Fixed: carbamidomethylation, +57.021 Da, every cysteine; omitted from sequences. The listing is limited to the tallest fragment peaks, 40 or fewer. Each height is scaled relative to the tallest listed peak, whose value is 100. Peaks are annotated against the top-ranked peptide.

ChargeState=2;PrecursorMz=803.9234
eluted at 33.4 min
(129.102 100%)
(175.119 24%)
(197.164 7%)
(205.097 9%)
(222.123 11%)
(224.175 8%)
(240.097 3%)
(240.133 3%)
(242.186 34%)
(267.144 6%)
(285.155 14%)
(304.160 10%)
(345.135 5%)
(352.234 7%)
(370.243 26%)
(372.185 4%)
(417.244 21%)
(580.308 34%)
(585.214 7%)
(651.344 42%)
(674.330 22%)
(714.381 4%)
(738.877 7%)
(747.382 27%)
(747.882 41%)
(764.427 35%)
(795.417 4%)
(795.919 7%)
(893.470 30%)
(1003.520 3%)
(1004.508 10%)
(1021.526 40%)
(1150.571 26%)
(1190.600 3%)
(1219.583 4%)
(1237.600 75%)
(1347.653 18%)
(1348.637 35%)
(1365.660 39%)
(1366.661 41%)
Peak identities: 175.12 is y1, 304.16 is y2, 417.24 is y3, 580.31 is y4, 651.34 is y5, 764.43 is y6, 893.47 is y7, 1021.53 is y8, 1150.57 is y9, 1237.60 is y10, 1365.66 is y11, 747.38 is y12 2+, 242.19 is b2, 370.24 is b3, 714.38 is b6, 1190.60 is b10, 1003.52 is y8-H2O, 1004.51 is y8-NH3, 1219.58 is y10-H2O, 1347.65 is y11-H2O, 1348.64 is y11-NH3, 674.33 is y11-H2O 2+, 224.18 is b2-H2O, 352.23 is b3-H2O, 795.42 is precursor-NH3 2+, 747.88 is y12 2+ isotope, 1366.66 is y11 isotope
ID: IKQSEQELAYLER
Match confidence: 0.99
Elemental formula: C70H115N19O24
Theoretical neutral mass: 1605.8362 Da
Error: -2.5 ppm
Intensity explained: 78%
Protein: RNA-binding protein 6 (RBM6, P78332)
Position in protein: 990-1002
Taxon: Homo sapiens

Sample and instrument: Sample source (organism): Homo sapiens. Digestion: trypsin. Fragmentation method: HCD.